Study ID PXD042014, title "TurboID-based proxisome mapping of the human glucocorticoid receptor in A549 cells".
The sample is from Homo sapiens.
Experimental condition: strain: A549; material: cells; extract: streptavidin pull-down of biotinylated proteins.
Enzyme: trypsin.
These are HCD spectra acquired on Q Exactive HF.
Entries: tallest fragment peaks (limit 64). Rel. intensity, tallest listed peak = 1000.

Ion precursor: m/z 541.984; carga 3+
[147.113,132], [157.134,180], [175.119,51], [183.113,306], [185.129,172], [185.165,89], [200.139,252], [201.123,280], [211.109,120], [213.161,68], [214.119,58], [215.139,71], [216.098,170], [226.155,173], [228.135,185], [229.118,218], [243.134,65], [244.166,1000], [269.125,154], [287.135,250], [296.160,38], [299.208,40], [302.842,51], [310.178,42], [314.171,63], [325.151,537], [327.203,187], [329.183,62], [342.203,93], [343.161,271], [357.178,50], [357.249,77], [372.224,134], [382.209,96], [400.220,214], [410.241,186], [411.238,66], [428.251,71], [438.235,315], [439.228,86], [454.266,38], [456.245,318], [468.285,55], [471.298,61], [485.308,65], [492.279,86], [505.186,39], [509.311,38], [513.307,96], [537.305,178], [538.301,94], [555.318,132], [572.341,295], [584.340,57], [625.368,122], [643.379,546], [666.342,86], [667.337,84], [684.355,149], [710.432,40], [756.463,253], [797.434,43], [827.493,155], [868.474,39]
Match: EVNLVELALATNIPK 0.99
Molecular formula: C73H126N18O23 | Share of listed intensity explained: 83% | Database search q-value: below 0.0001 | Measured neutral mass: 1622.930 Da | Order not fixed by the main ion series: E1-V2
Labelled peaks:
147.113 y1+
244.166 y2+
357.249 y3+
471.298 y4+
572.341 y5+
643.379 y6+
756.463 y7+
827.493 y8+
229.118 b2+
343.161 b3+
456.245 b4+
555.318 b5+
684.355 b6+
797.434 b7+
868.474 b8+
226.155 y2-H2O+
454.266 y4-NH3+
625.368 y6-H2O+
211.109 b2-H2O+
325.151 b3-H2O+
438.235 b4-H2O+
537.305 b5-H2O+
666.342 b6-H2O+
667.337 b6-NH3+
201.123 a2+
428.251 a4+
157.134 int. LA-CO
185.129 int. LA
185.165 int. LV-CO
200.139 int. NL-CO
213.161 int. LV
214.119 int. VN
215.139 int. EL-CO
216.098 int. TN
228.135 int. NL
243.134 int. EL
269.125 int. ATN-H2O
287.135 int. ATN
296.160 int. ELA-H2O
314.171 int. ELA
327.203 int. VNL
329.183 int. TNI
342.203 int. LVE
400.220 int. LATN